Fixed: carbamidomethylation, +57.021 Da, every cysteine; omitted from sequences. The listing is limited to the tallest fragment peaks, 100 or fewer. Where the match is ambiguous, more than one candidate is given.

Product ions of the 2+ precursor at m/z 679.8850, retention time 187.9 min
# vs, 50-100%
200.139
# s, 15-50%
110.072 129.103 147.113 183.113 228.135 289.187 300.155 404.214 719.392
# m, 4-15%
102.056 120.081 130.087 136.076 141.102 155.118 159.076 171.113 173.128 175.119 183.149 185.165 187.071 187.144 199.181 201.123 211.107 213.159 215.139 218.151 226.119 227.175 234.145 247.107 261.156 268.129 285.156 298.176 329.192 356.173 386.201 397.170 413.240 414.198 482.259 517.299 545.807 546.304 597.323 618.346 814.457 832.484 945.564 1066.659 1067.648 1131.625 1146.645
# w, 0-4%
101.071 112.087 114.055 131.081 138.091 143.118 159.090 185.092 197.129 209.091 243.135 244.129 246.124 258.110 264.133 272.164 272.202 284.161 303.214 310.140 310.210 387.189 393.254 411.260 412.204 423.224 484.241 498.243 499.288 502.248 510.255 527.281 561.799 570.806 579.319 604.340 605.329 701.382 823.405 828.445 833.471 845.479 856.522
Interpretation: NLGELITTLN[Deamidated]AAK
Assignment confidence: 0.99
Runners-up: none close
Calculated mass: 1357.7453 Da | Mass error: +7.5 ppm | Bonds covered: 11 of 12 | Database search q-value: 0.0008 | Protein match: Triosephosphate isomerase (USP5, A0ABI7XRR2) | Neutral mass: 1357.755 Da
Labelled peaks:
ion	m/z
imm(E)	102.056
y1-H2O+	129.103
y1-NH3+	130.087
int(LG-CO)	143.118
y1+	147.113
int(GE-CO)	159.076
int(LG)	171.113
int(GE)	187.071
int(IT-CO)	187.144
int(IT-H2O)	197.129
int(LI-CO)	199.181
a2+	200.139
y2-NH3+	201.123
b2-NH3+	211.107
int(IT)	215.139
y2+	218.151
int(LI)	227.175
b2+	228.135
int(EL)	243.135
int(N[Deamidated]AA)	258.110
b3-NH3+	268.129
y3-NH3+	272.164
b3+	285.156
y3+	289.187
int(LGE)	300.155
y4-H2O+	386.201
y4-NH3+	387.189
b4-NH3+	397.170
y4+	404.214
int(LGEL)	413.240
b4+	414.198
a5+	499.288
b5-NH3+	510.255
y5+	517.299
b5+	527.281
y6+	618.346
y7-H2O+	701.382
y7+	719.392
y8+	832.484
y9+	945.564
y11+	1131.625

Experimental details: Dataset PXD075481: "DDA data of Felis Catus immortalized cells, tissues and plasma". The sample was taken from Felis catus. Experimental condition: material: brain tissue; health: healthy. Cleavage enzyme: trypsin. How were the spectra acquired? On Q Exactive HF, using HCD.